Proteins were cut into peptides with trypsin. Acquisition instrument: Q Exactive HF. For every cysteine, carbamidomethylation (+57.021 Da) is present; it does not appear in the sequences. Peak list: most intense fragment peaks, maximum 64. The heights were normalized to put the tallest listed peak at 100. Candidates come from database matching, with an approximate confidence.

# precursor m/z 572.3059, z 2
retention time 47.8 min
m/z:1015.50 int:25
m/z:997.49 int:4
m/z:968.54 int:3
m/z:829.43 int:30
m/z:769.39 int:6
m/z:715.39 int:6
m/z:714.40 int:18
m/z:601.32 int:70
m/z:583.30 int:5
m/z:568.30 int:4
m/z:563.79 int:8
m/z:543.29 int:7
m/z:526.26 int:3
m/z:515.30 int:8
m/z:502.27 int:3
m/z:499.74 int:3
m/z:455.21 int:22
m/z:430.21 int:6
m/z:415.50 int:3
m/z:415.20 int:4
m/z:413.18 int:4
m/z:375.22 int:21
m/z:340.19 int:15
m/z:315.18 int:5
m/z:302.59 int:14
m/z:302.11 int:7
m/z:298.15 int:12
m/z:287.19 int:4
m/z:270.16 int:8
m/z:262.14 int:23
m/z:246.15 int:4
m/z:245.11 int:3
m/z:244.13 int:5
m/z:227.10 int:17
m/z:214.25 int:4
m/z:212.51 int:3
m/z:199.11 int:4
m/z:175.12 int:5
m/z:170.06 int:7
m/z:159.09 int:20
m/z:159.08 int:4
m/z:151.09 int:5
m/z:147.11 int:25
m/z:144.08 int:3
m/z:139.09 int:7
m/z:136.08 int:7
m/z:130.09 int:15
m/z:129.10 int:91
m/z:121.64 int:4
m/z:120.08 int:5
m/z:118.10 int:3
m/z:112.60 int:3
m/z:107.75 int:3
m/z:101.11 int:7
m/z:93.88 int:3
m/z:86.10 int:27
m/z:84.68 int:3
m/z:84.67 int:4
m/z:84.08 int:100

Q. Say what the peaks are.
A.
147.11,y1+ +K
262.14,y2+ +D
375.22,y3+ +L
601.32,y5+ +PE
714.40,y6+ +I
829.43,y7+ +D
1015.50,y8+ +W
315.18,b2+ +KW
430.21,b3+ +D
543.29,b4+ +I
769.39,b6+ +PE
997.49,b8+ +LD
129.10,y1-H2O+
130.09,y1-NH3+
244.13,y2-H2O+
245.11,y2-NH3+
583.30,y5-H2O+
499.74,y8-NH3++
298.15,b2-NH3+
413.18,b3-NH3+
101.11,a1+
287.19,a2+
515.30,a4+
563.79,precursor-NH3++
199.11,int. PE-CO
227.10,int. PE
302.11,int. WD
340.19,int. IPE
415.20,int. WDI
455.21,int. DIPE
84.08,imm. K-NH3
86.10,imm. L/I
159.09,imm. W

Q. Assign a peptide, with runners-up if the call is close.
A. {"KWDIPELDK": "99%"}

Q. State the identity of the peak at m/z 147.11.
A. You are looking at y1+ at m/z 147.11, which corresponds to the last residue (K), charge 1+.

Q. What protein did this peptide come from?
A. Phosphatidylserine decarboxylase (ASPBRDRAFT_49221, A0A1L9U396), residues 31 to 39.